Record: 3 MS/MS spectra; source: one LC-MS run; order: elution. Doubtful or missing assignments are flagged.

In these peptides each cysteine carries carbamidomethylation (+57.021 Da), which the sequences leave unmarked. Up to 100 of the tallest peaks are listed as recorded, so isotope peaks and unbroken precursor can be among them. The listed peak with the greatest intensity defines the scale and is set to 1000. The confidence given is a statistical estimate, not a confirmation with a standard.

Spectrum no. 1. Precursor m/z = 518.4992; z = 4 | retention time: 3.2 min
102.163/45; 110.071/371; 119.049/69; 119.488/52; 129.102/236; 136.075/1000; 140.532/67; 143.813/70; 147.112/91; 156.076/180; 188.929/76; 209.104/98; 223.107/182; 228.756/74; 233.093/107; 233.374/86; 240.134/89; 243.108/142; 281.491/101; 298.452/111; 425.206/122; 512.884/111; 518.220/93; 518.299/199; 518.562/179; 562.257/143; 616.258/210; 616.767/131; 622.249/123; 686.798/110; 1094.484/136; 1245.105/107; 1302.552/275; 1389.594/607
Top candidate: not identified

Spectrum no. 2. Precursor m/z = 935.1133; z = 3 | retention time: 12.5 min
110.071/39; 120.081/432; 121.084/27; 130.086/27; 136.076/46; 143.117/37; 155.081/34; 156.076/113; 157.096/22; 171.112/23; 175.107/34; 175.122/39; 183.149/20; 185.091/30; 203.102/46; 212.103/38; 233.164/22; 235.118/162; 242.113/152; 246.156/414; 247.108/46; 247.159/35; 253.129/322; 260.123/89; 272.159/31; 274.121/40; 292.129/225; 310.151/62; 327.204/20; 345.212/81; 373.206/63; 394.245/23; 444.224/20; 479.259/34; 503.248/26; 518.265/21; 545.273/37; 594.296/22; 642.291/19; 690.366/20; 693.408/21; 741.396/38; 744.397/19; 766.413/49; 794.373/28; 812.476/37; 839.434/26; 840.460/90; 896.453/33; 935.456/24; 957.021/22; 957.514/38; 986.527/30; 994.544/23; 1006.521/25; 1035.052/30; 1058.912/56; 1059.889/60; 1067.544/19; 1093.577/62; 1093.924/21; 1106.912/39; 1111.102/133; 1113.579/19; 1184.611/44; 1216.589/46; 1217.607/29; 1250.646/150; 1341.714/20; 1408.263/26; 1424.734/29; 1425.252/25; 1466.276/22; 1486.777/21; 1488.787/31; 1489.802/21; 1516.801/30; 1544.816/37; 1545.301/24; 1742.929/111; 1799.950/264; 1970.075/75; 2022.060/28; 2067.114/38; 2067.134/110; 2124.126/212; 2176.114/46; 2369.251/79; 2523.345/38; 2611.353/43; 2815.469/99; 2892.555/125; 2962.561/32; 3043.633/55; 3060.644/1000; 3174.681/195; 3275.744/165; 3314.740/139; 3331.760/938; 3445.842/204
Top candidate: no confident match

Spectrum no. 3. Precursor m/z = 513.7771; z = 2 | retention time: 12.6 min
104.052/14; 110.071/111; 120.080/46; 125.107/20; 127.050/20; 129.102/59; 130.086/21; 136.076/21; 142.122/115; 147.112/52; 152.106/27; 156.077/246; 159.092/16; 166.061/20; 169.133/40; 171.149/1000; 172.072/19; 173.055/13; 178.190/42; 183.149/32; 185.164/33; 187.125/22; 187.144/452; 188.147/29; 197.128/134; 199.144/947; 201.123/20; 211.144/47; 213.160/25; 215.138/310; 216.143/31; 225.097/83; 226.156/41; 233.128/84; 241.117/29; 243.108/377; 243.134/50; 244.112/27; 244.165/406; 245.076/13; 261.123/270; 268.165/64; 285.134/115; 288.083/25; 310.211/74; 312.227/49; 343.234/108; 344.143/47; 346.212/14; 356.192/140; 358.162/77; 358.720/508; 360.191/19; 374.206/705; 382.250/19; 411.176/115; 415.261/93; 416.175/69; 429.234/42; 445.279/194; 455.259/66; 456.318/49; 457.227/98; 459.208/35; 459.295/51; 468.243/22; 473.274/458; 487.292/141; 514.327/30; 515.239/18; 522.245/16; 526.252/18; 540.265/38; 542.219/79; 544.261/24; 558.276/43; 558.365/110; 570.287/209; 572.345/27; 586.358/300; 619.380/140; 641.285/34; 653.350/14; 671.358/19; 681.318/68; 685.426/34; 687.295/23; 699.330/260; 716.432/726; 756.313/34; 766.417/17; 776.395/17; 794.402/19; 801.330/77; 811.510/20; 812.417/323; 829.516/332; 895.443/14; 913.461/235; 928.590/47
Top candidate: not identified

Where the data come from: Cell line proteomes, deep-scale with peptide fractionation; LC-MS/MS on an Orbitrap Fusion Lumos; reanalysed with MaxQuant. The enzyme used for digestion was trypsin. Acquired on Orbitrap Fusion Lumos.